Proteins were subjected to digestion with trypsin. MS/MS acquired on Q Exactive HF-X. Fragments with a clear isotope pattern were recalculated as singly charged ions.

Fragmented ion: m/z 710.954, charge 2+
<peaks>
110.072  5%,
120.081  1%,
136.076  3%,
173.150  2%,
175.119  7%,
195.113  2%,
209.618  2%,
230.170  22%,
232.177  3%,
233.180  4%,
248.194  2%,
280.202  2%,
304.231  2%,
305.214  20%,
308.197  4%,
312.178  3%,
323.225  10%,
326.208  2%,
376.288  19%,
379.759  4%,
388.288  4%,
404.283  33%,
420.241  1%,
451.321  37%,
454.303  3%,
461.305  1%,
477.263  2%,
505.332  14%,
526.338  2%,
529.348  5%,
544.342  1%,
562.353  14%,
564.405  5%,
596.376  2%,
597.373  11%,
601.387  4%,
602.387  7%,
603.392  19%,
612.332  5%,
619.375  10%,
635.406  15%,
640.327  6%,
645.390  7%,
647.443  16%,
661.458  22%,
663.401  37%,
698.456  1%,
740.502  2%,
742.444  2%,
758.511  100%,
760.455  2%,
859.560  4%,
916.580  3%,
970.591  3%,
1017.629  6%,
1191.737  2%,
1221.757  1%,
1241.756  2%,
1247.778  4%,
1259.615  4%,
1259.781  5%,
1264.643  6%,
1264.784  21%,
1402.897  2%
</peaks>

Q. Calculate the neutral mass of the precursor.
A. In daltons, 1419.893, from (m/z − 1.00728) × 2.

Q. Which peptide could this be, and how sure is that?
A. [TMTpro]-VTGTPPIK[TMTpro] (confidence 99%)

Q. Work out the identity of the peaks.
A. 195.113 (internal PP) | 305.214 (cleaved tag) | 308.197 (internal PPI) | 376.288 (a1) | 379.759 (y4++) | 404.283 (b1) | 451.321 (y1) | 505.332 (b2) | 544.342 (b3-H2O) | 562.353 (b3) | 564.405 (y2) | 635.406 (a4) | 645.390 (b4-H2O) | 661.458 (y3) | 663.401 (b4) | 740.502 (y4-H2O) | 742.444 (b5-H2O) | 758.511 (y4) | 760.455 (b5) | 859.560 (y5) | 916.580 (y6) | 970.591 (b7) | 1017.629 (y7)